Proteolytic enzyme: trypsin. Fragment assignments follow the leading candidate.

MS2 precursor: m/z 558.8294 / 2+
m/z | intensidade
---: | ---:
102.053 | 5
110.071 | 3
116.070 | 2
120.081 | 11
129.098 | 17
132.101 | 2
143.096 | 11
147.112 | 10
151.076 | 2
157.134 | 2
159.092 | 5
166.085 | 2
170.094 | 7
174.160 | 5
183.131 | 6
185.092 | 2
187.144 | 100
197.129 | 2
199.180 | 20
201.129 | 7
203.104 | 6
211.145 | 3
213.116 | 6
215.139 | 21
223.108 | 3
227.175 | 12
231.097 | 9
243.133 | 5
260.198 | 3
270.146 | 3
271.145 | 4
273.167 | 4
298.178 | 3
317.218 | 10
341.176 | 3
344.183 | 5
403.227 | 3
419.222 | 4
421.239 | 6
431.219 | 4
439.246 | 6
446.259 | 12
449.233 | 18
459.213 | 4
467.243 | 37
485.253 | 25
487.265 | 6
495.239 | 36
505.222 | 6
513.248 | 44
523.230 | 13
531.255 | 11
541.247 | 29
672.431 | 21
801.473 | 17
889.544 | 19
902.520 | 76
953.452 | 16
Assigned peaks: y(1) 147.112, a(2) 187.144, b(2)-18 197.129, b(2) 215.139, y(2) 260.198, b(3)-18 298.178, y(3) 317.218, LTE internal 344.183, y(4) 446.259, y(6) 672.431, y(7) 801.473, y(8) 902.520
Best match: TLTEILEGLK - 50% / TLTELLEGLK - 50%
These differ only by I and L, which have the same mass.
Measured neutral mass: 1115.644 Da